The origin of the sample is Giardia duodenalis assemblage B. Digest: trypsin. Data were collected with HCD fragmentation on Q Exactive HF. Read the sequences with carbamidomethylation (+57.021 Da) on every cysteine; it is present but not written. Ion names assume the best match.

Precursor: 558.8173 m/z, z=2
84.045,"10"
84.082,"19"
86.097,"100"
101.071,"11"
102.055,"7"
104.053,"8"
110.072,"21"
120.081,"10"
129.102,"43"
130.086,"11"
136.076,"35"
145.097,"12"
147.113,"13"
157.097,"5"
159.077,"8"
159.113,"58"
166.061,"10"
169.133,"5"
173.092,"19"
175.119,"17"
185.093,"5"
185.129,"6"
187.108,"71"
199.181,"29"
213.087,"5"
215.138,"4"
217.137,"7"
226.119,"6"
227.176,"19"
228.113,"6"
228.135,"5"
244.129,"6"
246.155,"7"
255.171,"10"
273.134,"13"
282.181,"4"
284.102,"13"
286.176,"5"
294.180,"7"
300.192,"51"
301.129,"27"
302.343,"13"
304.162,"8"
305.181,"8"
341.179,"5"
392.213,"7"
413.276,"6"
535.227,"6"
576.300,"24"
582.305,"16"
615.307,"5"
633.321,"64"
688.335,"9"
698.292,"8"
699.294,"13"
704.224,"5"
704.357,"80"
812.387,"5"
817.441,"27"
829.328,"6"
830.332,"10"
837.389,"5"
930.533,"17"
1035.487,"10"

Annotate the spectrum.
Imm-L/I 86.097, y8 704.357, b2 187.108, y7 633.321, a2 159.113, b3 300.192, y1-H2O 129.102, int LL-CO 199.181, y9 817.441, y6 576.300, int LL 227.176, Imm-K-NH3 84.082, y10 930.533, y1 147.113, y1-NH3 130.086, y3 305.181, int TG 159.077, y4 392.213, int LA 185.129, int AGP 226.119, b4 413.276, int PS 185.093, y7-H2O 615.307, int PS-CO 157.097, b3-H2O 282.181

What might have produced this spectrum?
SVLLAGPSSTGK, probability 0.99